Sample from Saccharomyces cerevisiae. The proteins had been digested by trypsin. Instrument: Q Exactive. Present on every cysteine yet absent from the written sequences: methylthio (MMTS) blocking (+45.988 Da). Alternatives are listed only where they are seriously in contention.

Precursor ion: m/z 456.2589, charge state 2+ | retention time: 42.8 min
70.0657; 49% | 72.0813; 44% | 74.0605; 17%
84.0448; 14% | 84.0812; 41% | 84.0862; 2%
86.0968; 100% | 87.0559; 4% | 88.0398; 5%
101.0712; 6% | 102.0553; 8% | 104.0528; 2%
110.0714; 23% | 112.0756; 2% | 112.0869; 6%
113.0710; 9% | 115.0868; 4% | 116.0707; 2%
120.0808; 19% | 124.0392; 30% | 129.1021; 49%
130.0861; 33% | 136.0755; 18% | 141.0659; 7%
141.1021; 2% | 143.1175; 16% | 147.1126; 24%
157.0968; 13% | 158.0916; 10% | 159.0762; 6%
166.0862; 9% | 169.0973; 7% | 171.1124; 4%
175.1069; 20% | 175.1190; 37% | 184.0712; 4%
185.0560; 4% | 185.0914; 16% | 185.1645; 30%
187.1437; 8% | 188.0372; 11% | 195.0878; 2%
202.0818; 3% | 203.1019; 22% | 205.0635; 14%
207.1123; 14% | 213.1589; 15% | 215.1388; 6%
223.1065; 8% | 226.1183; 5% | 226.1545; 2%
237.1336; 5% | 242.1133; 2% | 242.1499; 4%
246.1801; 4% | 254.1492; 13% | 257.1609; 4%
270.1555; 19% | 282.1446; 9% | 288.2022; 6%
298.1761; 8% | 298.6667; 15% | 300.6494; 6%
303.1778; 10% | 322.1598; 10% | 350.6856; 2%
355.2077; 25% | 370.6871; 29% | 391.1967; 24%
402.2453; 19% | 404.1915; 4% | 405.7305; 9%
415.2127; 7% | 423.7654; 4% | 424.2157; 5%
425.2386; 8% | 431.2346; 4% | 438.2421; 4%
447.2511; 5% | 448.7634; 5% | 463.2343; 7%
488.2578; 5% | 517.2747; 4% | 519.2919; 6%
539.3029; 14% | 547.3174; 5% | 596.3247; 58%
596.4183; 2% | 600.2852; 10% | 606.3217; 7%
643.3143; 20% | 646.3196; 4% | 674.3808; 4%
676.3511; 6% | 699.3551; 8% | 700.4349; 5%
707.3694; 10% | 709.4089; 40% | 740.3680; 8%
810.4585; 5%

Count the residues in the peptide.
It has 8 residues.

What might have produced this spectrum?
VLVHMGQK, probability 0.90

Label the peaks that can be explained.
147.1126 [y1], 463.2343 [y4], 600.2852 [y5], 300.6494 [y5²⁺], 699.3551 [y6], 213.1589 [b2], 129.1021 [y1-H2O], 130.0861 [y1-NH3], 257.1609 [y2-H2O], 185.1645 [a2], 447.2511 [precursor-H2O²⁺], 72.0813 [imm. V], 84.0448 [imm. Q-NH3], 84.0812 [imm. K-NH3], 86.0968 [imm. L/I], 101.0712 [imm. Q], 104.0528 [imm. M], 110.0714 [imm. H]